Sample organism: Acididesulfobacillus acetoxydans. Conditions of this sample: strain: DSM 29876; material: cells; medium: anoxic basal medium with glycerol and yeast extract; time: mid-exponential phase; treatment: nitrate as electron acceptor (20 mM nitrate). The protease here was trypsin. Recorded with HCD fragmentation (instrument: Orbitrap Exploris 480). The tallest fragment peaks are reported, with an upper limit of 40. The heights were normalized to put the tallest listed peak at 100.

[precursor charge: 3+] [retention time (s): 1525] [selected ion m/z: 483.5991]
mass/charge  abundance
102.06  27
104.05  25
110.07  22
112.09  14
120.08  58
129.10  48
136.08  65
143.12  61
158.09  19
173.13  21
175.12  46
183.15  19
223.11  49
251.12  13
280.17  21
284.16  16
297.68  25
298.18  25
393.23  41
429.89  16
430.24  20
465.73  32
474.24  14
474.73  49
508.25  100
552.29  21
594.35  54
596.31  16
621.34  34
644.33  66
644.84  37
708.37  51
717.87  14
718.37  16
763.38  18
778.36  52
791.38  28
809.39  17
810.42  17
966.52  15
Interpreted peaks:
y1 +R 175.12
y3 +FA 393.23
y4 +D 508.25
y5 +L 621.34
y6 +S 708.37
y1-17 158.09
b6-17(2+) 298.18
internal PSV 284.16
imm. E 102.06
imm. R-17 112.09
imm. F 120.08
Best hit: KLPSVSESLDFAR, fairly high
Monoisotopic mass: 1447.7671 Da; Mass error: +5.8 ppm; Intensity explained: 33%; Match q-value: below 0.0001; Organism: Acididesulfobacillus acetoxydans; Residues the ladder does not order: K1-E7, F11-A12